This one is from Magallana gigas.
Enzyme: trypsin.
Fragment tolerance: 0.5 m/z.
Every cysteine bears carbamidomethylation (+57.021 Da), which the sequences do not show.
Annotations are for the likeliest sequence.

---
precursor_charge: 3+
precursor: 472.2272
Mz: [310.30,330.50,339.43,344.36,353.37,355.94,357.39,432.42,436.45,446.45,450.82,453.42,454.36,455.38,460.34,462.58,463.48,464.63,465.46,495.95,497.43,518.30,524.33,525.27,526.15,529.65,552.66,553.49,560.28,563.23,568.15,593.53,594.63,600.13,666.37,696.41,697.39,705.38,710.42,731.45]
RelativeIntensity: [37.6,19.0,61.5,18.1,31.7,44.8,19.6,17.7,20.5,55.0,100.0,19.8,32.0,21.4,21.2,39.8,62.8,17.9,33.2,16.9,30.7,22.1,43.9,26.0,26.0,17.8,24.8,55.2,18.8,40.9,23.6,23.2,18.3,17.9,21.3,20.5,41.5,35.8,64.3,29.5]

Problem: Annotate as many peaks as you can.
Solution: y2 at 310.30 | b6-H2O^2 at 344.36 | b6^2 at 353.37 | y5^2 at 355.94 | b7^2 at 446.45 | b8^2 at 495.95 | y4 at 524.33 | b9^2 at 553.49 | b6 at 705.38 | y5 at 710.42

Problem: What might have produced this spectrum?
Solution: CSKDTLWVDYK (prob. 98%)

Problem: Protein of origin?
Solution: Pyruvate kinase (A0A8W8NSF6), residues 303 to 313 (shared; other genes: 4).

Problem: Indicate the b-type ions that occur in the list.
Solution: b6, b7, b8 and b9.

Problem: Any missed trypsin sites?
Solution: It contains 1, located after K3.

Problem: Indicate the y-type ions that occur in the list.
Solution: y2, y4 and y5.